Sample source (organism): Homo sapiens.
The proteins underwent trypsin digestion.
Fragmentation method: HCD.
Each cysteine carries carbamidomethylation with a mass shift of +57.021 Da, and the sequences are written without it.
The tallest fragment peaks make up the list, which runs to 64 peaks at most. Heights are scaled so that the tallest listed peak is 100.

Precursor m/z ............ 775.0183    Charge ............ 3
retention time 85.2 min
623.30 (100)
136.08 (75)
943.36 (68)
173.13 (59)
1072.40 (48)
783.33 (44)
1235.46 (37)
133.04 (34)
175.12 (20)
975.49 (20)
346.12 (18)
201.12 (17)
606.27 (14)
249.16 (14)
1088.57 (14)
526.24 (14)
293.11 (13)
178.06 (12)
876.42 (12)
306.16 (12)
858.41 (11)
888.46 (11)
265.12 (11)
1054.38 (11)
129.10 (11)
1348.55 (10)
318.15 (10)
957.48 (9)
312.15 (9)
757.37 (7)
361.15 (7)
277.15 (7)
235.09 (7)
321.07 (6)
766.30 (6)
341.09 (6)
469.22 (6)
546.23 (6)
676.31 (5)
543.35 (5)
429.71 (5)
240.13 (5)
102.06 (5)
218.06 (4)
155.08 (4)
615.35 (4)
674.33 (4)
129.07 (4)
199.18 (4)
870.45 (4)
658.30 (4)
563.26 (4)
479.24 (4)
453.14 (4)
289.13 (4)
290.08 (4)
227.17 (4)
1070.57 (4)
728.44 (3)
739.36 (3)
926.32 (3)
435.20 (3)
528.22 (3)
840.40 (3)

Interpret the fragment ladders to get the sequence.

The precursor, m/z 775.0183 with charge state 3+, has neutral mass 2322.033 Da.

Reading from the C-terminal end, the y series starts at water plus a proton (19.018):
y1 175.12: +156.10 = R
y2 306.16: +131.04 = M
y3 469.22: +163.06 = Y
y4 526.24: +57.02 = G
y5 623.30: +97.06 = P
y6 783.33: +160.03 = C(+57.02)
y7 943.36: +160.03 = C(+57.02)
y8 1072.40: +129.04 = E
y9 1235.46: +163.06 = Y
y10 1348.55: +113.09 = L/I
From the last y ion to the intact peptide (MH+): 974.49 = a gap, not read here

b ladder (N-terminus first), start = proton (1.007):
b2 201.12: +200.11 = a mass that would fit L/I + S, or T + V
b3 361.15: +160.03 = C(+57.02)
b5 546.23: +185.08 = a mass that would fit A + N, or G + Q
b6 674.33: +128.10 = K
b8 876.42: +202.09 = a mass that would fit A + M, or T + T
b9 975.49: +99.07 = V
b10 1088.57: +113.08 = L/I

That gives <gap 200.11>C<gap 185.08>K<gap 202.09>VLYECCPGYMR; these steps do not settle the rest. L is written for L/I.

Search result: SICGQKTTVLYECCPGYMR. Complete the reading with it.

200.11 = SI (calculated 200.116)
185.08 = GQ (calculated 185.080)
202.09 = TT (calculated 202.095)
Calculated mass 2322.027 Da; observed 2322.033 Da.

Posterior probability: 99%
Fragment matches: 175.12 = y1 +R, 306.16 = y2 +M, 469.22 = y3 +Y, 526.24 = y4 +G, 623.30 = y5 +P, 312.15 = y5²⁺, 783.33 = y6 +C, 943.36 = y7 +C, 1072.40 = y8 +E, 1235.46 = y9 +Y, 1348.55 = y10 +L, 201.12 = b2 +SI, 361.15 = b3 +C, 546.23 = b5 +GQ, 674.33 = b6 +K, 876.42 = b8 +TT, 975.49 = b9 +V, 1088.57 = b10 +L, 289.13 = y2-NH3, 606.27 = y5-NH3, 766.30 = y6-NH3, 926.32 = y7-NH3, 1054.38 = y8-H2O, 528.22 = b5-H2O, 757.37 = b7-H2O, 858.41 = b8-H2O, 429.71 = b8-H2O²⁺, 957.48 = b9-H2O, 479.24 = b9-H2O²⁺, 1070.57 = b10-H2O, 173.13 = a2, 155.08 = internal PG, 218.06 = internal CG, 249.16 = internal LY-CO, 265.12 = internal YE-CO, 277.15 = internal LY, 290.08 = internal EC, 293.11 = internal YE, 318.15 = internal PGY, 321.07 = internal CC, 346.12 = internal CGQ, 453.14 = internal YEC, 102.06 = immonium E, 133.04 = immonium C(cam), 136.08 = immonium Y